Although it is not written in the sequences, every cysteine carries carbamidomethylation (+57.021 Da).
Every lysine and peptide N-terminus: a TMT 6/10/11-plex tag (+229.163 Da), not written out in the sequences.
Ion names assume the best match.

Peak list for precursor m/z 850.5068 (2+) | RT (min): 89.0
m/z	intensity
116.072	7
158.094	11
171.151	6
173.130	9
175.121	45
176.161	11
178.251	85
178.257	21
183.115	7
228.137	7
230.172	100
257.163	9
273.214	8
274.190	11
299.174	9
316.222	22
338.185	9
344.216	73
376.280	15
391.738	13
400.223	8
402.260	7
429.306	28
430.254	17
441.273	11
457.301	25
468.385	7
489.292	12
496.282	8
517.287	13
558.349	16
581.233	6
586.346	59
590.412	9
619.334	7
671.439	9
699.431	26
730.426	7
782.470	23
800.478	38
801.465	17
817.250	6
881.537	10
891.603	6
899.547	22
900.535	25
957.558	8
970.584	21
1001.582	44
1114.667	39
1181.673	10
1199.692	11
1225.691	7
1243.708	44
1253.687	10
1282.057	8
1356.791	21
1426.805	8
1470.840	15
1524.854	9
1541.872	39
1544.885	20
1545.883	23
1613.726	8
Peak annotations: y1-NH3 (158.094) | y1 (175.121) | internal QV (228.137) | whole tag (230.172) | y2-NH3 (257.163) | y2 (274.190) | internal AQV (299.174) | a1 (316.222) | b1 (344.216) | internal TAQV (400.223) | a2 (429.306) | b2 (457.301) | a3 (558.349) | b3 (586.346) | a4 (671.439) | b4 (699.431) | y7 (730.426) | b5-H2O (782.470) | b5 (800.478) | y8 (801.465) | b6-H2O (881.537) | b6 (899.547) | y9 (900.535) | b7 (970.584) | y10 (1001.582) | y11 (1114.667) | b10-H2O (1181.673) | b10 (1199.692) | y12-H2O (1225.691) | y12 (1243.708) | y13 (1356.791)
Ranking: {"NIEITVAGTAQVVR": 0.99}
Modified residues: only the fixed ones
Chemical formula: C71[13C]4H131N20[15N]O23
Calculated mass: 1698.9831 Da
Mass error: +9.4 ppm
Matched intensity: 64%
Backbone bonds with an ion: 10 of 13
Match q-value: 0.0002
Protein: Methyl-accepting chemotaxis sensory transducer (Dhaf_1373, B8G2B1)
Protein positions: 365-378
Organism: Desulfitobacterium hafniense
Precursor neutral mass: 1698.999 Da
Order not fixed by the main ion series: G8-A10, Q11-V12

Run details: Derived from Desulfitobacterium hafniense DCB-2. Desulfitobacterium hafniense strain DCB-2 was grown in six conditions (pyruvate fermentation and five respiratory combinations of electron donors: pyruvate, lactate, H2; and acceptors: fumarate, the organohalide 3-chloro-4-hydroxyphenylacetate) to identify proteins linked to each energy metabolism. Triplicate cultures (18 samples) were split over two TMT10plex sets with a pooled bridge channel, each set fractionated into 12 OFF-Gel fractions. Conditions of this sample: strain: DCB-2; material: cells; extract: OFF-Gel peptide fraction; fraction: 07. Digestion of the proteins employed trypsin. Fragment spectra were generated by HCD and measured on Orbitrap Fusion Lumos.